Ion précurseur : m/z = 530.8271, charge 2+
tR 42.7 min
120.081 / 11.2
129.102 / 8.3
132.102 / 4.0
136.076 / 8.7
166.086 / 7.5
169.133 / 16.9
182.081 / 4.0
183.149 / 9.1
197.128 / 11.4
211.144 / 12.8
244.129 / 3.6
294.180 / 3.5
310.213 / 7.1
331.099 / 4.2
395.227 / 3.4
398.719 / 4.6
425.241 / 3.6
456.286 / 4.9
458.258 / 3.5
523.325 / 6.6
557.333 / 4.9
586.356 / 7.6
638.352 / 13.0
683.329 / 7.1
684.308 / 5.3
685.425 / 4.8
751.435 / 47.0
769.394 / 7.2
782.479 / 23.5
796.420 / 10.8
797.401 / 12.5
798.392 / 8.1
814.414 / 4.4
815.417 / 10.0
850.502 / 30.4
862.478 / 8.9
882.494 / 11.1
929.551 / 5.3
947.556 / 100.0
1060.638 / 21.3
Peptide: LPVLDKTKF (99%)
Mods: none; Elemental formula: C51H85N11O13; Theoretical neutral mass: 1059.6328 Da; Explained intensity: 66%; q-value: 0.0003; Precursor neutral mass: 1059.640 Da
Fragment annotation:
166.086	y1
294.180	y2
395.227	y3
523.325	y4
638.352	y5
751.435	y6
850.502	y7
947.556	y8
211.144	b2
310.213	b3
929.551	y8-H2O
183.149	a2
1060.638	prec
169.133	int PV-CO
197.128	int PV
244.129	int DK
425.241	int PVLD
458.258	int LDKT
120.081	F immonium

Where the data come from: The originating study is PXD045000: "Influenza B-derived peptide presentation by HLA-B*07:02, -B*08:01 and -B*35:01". The sample was obtained from Homo sapiens. The sample: strain: C1R.B*35:01; material: B-lymphoblastoid cells; genotype: transfected with HLA-B*35:01; treatment: uninfected; extract: HLA class I peptides immunopurified with W6/32 antibody; fraction: pool 1. The samples were not digested with a protease. Source instrument: Q Exactive.